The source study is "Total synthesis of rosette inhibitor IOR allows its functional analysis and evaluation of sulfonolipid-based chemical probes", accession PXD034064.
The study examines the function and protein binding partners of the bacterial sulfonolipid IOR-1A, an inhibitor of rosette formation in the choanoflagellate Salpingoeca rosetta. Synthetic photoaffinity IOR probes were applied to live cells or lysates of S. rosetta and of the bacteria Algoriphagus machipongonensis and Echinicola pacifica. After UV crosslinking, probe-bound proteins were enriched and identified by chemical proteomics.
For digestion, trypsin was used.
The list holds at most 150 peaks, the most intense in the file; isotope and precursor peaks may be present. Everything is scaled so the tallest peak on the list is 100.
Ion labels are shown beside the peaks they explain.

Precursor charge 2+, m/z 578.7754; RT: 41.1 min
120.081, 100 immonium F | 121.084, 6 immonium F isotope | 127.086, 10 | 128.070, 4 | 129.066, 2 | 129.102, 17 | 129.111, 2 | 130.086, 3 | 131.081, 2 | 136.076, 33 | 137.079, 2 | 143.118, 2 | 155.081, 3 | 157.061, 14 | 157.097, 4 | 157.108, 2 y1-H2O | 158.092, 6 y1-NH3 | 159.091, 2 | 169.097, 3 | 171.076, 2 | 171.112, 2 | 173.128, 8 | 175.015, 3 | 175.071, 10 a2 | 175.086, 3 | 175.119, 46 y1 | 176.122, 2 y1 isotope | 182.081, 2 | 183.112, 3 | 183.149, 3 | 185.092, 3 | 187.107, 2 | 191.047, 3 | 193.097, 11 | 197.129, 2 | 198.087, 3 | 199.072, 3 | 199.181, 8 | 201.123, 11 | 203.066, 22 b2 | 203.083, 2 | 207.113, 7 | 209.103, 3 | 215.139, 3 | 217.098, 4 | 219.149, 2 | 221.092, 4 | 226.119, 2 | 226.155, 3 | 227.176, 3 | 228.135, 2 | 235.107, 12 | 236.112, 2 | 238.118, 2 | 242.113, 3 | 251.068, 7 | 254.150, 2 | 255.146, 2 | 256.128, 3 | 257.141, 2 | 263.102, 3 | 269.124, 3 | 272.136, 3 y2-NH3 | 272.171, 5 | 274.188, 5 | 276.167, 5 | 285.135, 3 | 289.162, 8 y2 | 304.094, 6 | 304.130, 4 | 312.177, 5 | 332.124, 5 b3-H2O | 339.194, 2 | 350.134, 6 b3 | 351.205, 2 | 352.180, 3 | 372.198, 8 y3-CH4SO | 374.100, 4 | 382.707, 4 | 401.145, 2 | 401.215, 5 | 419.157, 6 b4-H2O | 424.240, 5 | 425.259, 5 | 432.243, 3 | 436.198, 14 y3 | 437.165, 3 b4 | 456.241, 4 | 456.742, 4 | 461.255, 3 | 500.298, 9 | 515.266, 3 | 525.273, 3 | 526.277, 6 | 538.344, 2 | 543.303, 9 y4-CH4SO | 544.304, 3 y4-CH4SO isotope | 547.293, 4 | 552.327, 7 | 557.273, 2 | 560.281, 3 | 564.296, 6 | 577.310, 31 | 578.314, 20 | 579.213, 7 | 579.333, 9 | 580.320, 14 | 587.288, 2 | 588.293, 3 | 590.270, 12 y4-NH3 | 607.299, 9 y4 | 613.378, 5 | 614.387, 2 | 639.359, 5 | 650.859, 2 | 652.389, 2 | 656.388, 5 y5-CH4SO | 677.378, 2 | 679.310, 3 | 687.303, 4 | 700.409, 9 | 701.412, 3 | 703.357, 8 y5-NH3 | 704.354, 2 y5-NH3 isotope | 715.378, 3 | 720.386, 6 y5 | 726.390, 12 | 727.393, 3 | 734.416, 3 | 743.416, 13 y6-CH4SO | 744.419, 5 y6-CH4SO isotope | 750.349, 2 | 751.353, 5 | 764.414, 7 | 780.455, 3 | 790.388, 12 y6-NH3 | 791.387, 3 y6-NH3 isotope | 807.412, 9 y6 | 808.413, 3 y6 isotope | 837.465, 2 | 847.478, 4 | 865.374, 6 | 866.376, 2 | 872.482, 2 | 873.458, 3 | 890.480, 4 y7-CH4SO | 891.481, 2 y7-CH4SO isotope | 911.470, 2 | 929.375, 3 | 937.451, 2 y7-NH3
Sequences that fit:
  SDFSLK[Carbamyl]M[Oxidation]NR (prob. 90%)
Mods: carbamylation on K6 and oxidation on M7; Precursor mass error: +1.7 ppm; Explained intensity: 39%; Bonds covered: 7 of 8; From protein: Uncharacterized protein (PTSG_10906, F2URC4); Protein positions: 575-583; Residues the ladder does not order: S1-D2